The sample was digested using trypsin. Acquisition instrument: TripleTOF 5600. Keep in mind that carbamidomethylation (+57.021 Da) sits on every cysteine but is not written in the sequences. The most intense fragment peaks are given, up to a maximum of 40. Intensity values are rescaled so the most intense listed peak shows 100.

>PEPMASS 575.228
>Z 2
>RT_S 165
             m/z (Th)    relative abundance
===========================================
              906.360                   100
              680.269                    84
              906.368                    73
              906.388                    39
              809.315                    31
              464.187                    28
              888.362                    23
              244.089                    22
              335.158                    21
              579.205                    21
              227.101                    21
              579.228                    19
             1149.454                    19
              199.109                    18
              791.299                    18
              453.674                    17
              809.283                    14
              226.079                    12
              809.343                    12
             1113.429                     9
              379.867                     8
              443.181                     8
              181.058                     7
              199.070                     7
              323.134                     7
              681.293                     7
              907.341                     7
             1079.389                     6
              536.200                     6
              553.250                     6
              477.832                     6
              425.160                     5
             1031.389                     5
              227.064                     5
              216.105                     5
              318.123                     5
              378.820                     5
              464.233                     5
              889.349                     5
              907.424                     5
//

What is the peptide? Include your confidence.
ENPETDECR
Chance of being right: 0.99
Competing matches: none found

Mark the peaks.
{"int PE-CO": 199.11, "b2-H2O": 226.08, "b2-NH3": 227.06, "int PE": 227.10, "b2": 244.09, "y2-NH3": 318.12, "b3-H2O": 323.13, "y3": 464.19, "y4": 579.23, "y5": 680.27, "y6-H2O": 791.30, "y6": 809.32, "y7-H2O": 888.36, "y7-NH3": 889.35, "y7": 906.36, "parent": 1149.45}

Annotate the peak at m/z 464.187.
That peak, m/z 464.187, is y3: the last 3 residues (ECR), charge 1+.

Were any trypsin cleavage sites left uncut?
No missed sites.